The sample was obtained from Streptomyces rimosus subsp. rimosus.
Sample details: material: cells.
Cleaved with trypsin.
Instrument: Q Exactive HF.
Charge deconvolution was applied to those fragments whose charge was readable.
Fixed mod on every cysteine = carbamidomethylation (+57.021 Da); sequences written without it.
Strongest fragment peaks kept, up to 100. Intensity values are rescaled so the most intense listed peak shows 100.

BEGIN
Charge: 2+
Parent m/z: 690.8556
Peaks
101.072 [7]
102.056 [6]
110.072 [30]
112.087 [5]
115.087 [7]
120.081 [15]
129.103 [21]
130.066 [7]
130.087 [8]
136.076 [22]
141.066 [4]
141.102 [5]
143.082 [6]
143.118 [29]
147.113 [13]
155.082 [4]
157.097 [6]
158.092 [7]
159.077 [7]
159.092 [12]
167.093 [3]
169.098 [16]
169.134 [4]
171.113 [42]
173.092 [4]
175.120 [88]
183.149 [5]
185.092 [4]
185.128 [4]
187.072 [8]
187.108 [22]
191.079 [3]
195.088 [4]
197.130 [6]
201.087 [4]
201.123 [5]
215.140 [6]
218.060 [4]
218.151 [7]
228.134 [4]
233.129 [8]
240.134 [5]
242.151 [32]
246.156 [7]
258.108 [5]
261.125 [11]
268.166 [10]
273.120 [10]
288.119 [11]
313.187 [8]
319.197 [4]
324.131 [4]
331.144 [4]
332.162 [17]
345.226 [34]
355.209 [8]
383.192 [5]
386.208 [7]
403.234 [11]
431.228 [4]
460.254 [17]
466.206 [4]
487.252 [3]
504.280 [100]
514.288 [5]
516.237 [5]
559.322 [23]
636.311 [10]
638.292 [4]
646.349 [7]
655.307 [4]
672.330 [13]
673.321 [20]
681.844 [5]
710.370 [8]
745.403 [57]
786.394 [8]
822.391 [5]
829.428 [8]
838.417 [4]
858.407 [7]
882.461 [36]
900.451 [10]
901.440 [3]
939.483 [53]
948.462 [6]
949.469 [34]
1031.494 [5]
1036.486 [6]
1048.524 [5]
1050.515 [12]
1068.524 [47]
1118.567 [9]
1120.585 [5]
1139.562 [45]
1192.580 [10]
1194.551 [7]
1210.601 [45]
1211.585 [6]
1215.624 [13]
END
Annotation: y1 175.120; y2 246.156; y3 345.226; y4 460.254; y5 559.322; y6 745.403; y7 882.461; y8 939.483; y9 1068.524; y10 1139.562; y11 1210.601; b2 171.113; b3 242.151; b4 313.187; b7 636.311; b8 822.391; b10 1036.486; y1-NH3 158.092; y9-H2O 1050.515; y11-H2O 1192.580; a2 143.118; int AA-CO 115.087; int AA 143.082; int EG-CO 159.077; int GH-CO 167.093; int AE-CO 173.092; int LA 185.128; int EG 187.072; int GH 195.088; int AE 201.087; int AEG 258.108; int EGH 324.131; imm E 102.056; imm H 110.072; imm R-NH3 112.087; imm W 159.092
Likeliest peptide: GLAAEGHWVDVAR (99%)
Mods: none; Formula: C61H93N19O18; Theoretical neutral mass: 1379.6946 Da; Matched intensity: 54%; Bonds covered: 11 of 12; Protein: Transcriptional regulatory protein TcrA (tcrA3, A0ABY3Z4P6); Species: Streptomyces rimosus; Measured neutral mass: 1379.697 Da